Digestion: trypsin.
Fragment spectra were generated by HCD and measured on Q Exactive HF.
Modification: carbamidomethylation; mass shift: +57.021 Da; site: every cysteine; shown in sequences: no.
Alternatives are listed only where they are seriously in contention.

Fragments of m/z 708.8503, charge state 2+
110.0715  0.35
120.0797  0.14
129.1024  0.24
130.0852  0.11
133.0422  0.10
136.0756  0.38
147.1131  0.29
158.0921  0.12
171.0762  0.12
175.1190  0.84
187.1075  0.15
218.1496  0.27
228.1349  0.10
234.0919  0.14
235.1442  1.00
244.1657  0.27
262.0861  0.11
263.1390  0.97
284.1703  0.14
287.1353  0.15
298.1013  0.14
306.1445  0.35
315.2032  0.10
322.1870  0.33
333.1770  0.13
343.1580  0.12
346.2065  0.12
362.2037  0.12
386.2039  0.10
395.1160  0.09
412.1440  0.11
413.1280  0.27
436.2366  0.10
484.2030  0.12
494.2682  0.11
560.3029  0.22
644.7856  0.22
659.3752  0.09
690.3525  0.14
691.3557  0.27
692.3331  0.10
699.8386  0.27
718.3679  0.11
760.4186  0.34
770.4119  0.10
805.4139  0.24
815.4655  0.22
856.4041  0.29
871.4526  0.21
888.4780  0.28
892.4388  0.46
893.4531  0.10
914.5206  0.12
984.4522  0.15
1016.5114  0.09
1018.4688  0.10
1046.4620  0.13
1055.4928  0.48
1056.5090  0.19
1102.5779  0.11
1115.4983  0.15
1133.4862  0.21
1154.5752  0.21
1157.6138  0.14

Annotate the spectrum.
147.1131 y1 | 218.1496 y2 | 333.1770 y3 | 560.3029 y5 | 659.3752 y6 | 760.4186 y7 | 888.4780 y8 | 1102.5779 y10 | 129.1024 y1-H2O | 130.0852 y1-NH3 | 871.4526 y8-NH3 | 298.1013 b3-NH3 | 412.1440 b4-H2O | 413.1280 b4-NH3 | 158.0921 a2 | 287.1353 a3

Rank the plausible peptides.
QGEDVQTVNIDAK - near certain

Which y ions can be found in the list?
y1, y2, y3, y5, y6, y7, y8 and y10.

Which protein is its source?
KIAA1217 (KIAA1217, A0A3Q1N716), residues 1404 to 1416.